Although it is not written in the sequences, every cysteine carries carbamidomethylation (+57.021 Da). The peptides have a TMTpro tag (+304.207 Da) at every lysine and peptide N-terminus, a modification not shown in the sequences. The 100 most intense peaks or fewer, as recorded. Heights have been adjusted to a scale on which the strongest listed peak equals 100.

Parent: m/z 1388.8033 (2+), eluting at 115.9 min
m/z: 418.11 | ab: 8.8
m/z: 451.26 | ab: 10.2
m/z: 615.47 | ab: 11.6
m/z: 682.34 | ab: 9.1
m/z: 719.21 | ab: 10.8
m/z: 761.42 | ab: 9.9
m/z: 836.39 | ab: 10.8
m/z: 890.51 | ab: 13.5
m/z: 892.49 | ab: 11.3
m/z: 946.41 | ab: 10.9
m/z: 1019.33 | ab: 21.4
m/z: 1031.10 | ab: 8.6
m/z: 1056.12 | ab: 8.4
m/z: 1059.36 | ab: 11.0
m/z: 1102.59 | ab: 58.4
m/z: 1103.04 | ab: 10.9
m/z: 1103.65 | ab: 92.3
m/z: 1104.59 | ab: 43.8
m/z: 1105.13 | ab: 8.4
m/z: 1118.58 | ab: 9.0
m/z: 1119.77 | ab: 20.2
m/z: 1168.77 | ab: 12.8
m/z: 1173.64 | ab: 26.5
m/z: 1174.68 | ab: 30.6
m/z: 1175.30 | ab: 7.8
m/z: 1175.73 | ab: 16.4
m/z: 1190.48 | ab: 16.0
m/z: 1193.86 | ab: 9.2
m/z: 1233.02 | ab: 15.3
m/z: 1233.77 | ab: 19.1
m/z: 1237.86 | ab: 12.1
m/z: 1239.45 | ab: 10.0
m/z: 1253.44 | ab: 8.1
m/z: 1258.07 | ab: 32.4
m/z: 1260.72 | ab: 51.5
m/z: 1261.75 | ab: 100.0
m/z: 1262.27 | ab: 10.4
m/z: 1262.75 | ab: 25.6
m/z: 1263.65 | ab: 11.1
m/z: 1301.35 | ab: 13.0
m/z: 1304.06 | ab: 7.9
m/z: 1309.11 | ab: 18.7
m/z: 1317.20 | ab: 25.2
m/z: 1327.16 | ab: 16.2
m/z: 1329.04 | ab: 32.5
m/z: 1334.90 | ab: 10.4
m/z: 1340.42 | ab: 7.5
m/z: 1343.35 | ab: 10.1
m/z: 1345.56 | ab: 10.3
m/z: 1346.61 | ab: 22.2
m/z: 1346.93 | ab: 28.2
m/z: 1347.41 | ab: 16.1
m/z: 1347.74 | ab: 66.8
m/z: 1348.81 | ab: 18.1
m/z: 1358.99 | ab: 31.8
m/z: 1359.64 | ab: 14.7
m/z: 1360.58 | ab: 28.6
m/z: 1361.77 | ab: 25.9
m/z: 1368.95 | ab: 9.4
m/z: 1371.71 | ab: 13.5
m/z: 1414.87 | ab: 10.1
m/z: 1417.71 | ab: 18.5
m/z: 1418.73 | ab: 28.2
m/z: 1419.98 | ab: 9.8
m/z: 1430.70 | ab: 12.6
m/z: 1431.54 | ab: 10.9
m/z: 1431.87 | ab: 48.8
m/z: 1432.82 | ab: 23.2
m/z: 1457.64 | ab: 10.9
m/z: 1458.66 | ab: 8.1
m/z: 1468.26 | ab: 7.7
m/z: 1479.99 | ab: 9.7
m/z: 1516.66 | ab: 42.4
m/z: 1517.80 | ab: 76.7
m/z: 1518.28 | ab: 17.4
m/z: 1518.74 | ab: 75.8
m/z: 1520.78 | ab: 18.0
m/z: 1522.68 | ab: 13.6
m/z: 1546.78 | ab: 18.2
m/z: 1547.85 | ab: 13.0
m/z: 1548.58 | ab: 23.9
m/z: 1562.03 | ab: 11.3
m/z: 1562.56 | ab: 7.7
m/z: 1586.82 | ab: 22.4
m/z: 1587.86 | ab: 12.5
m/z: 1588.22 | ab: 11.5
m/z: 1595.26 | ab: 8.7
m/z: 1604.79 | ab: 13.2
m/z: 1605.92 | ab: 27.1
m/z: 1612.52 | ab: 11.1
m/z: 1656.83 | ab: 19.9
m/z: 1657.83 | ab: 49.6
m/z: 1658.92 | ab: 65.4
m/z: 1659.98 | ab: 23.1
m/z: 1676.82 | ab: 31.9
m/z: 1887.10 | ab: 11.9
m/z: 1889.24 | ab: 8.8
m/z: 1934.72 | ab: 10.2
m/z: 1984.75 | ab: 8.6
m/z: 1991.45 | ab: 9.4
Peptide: IPVFEEVLDAVSAPLQAEIK [99%]
Modified residues: only the fixed ones; Mass error: +0.0 ppm; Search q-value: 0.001; Measured neutral mass: 2775.592 Da; Order not fixed by the main ion series: P2-F4, E6-V7, L8-D9, P14-L15, Q16-I19
Annotated peaks: 418.11 b1, 451.26 y1, 761.42 b4, 890.51 b5, 892.49 y5, 1102.59 y7, 1118.58 b7, 1173.64 y8, 1260.72 y9, 1346.61 b9, 1359.64 y10, 1417.71 b10, 1430.70 y11, 1431.54 y11 M+1, 1656.83 b13-H2O, 1658.92 y13, 1659.98 y13 M+1, 1887.10 y15

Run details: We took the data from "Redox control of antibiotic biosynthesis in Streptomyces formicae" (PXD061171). organism=Streptomyces formicae. Experimental condition: material: whole-cell biomass; medium: SFM agar; time: 5 days growth. Proteins were digested with trypsin. The instrument in this experiment was Orbitrap Eclipse; ions were fragmented by CID. Low-resolution MS/MS; allow 0.5 m/z on fragment masses.